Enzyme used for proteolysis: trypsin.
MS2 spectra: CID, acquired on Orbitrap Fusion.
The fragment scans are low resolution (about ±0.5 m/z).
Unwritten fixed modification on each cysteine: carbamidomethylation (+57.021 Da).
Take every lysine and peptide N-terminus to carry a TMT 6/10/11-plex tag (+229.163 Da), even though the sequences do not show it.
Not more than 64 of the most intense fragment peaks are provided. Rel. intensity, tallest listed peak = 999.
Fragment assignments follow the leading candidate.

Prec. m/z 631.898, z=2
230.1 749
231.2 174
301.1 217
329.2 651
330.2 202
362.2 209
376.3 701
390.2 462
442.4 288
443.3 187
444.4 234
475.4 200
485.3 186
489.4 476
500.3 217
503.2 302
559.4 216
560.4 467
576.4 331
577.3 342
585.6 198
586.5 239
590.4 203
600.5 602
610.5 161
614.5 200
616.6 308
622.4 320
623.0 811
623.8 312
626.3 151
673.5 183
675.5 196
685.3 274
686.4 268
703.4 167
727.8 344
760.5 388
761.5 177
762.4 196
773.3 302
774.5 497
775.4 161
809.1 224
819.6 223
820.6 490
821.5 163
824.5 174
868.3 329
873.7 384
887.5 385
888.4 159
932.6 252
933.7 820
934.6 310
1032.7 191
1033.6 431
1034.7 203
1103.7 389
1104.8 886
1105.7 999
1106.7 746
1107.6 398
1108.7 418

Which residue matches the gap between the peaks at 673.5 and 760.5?
The step is 87.0; serine (S) has residue mass 87.0 and matches it.

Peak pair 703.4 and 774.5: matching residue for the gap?
The difference is 71.1, which corresponds to alanine (A), residue mass 71.0.

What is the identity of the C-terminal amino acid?
Lysine, K.

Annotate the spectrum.
y1 +K (376.3) | y2 +L (489.4) | y3 +A (560.4) | y4 +I (673.5) | y5 +S (760.5) | y6 +I (873.7) | b1 +C (390.2) | b2 +I (503.2) | b3 +S (590.4) | b4 +I (703.4) | b5 +A (774.5) | b6 +L (887.5) | b2-18 (485.3) | b4-18 (685.3) | a1 (362.2) | a2 (475.4) | a4 (675.5) | prec-18(2+) (623.0) | y5 M+1 (761.5) | b5 M+1 (775.4) | b6 M+1 (888.4)

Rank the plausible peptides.
1) CISIALK: 99%